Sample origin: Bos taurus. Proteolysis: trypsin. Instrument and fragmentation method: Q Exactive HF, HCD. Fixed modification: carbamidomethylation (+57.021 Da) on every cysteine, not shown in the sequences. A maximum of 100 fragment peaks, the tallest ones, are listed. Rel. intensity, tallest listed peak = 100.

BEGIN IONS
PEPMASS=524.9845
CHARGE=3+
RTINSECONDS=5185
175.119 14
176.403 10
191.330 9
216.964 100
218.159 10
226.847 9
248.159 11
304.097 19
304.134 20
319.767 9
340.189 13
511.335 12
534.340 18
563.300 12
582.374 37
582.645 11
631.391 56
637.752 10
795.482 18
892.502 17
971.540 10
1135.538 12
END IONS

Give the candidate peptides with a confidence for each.
RILQAVNFPFLVR (high)

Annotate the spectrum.
175.12 y1, 511.34 b4, 534.34 y4, 582.37 b5, 631.39 y5, 795.48 b7, 892.50 y7

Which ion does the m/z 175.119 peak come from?
The ion y1 gives the peak at m/z 175.119; it corresponds to the last residue (R), charge 1+.

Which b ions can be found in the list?
b4, b5 and b7.

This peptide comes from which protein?
cAMP-dependent protein kinase catalytic subunit beta (PRKACB, P05131), residues 94 to 106.